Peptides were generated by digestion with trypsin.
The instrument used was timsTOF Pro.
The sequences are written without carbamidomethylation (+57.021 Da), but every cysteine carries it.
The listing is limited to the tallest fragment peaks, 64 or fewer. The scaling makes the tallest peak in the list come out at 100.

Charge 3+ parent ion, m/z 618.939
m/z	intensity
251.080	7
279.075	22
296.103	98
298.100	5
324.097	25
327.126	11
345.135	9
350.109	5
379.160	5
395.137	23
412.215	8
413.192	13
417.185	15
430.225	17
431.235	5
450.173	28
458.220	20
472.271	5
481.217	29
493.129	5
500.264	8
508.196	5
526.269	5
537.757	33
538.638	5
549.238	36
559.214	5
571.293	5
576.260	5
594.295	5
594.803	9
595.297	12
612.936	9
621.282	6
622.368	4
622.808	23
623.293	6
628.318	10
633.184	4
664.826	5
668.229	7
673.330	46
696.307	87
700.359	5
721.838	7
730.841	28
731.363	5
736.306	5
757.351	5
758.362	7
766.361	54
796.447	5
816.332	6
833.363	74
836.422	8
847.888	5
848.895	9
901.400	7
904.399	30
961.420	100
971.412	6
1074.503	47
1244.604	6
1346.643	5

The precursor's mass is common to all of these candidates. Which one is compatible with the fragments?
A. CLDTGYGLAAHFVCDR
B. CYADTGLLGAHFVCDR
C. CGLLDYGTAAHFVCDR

CYADTGLLGAHFVCDR, option B. In terms of matched b and y ions, the counts are 7 for A, 20 for B and 7 for C.

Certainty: 0.99
Ions assigned: y3 (450.173); y4 (549.238); y5 (696.307); y6 (833.363); y6^2+ (417.185); y7 (904.399); y8 (961.420); y8^2+ (481.217); y9 (1074.503); y9^2+ (537.757); y10^2+ (594.295); y11 (1244.604); y11^2+ (622.808); y12^2+ (673.330); y13^2+ (730.841); y14^2+ (766.361); y15^2+ (847.888); b2 (324.097); b3 (395.137); b6 (668.229); y6-17 (816.332); y12-17^2+ (664.826); y13-18^2+ (721.838); y14-18^2+ (757.351); a2 (296.103); p-18^3+ (612.936); int(ADTG) (345.135); int(GAHF) (413.192)